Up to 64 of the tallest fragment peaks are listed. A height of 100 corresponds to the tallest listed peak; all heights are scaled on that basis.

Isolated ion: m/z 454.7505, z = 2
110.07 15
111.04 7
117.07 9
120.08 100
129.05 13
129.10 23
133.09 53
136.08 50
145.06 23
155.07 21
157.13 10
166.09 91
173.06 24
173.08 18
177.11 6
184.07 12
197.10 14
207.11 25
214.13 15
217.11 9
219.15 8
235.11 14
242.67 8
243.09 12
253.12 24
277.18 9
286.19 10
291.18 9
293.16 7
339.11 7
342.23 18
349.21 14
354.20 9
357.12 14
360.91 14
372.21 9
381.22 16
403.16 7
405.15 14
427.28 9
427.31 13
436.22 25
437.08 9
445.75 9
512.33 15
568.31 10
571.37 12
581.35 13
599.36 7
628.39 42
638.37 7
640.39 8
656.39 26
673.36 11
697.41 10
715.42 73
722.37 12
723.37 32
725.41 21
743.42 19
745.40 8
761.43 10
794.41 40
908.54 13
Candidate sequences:
* GRKIGSGSF - high
Modified residues: none
Precursor error: -1.2 ppm
Matched intensity: 45%
Bonds covered: 6 of 8
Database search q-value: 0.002
Precursor neutral mass: 907.486 Da
Order taken from the database: G1-R2, I4-G5
Ion assignments: imm(F) = 120.08, y1+ = 166.09, a8+ = 715.42, a7+ = 628.39, b7+ = 656.39, y2+ = 253.12, b8-H2O+ = 725.41, b8+ = 743.42, b3+ = 342.23, b5+ = 512.33, b2+ = 214.13, b2-NH3+ = 197.10, y2-H2O+ = 235.11, b6-H2O+ = 581.35, a6+ = 571.37, b6-H2O++ = 291.18, precursor-H2O++ = 445.75, b8++ = 372.21, b4-H2O++ = 219.15, b6+ = 599.36, b7-H2O+ = 638.37

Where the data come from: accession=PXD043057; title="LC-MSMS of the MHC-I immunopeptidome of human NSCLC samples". The sample was taken from Homo sapiens. The peptides went into the measurement without being digested by a protease. Measured on orbitrap.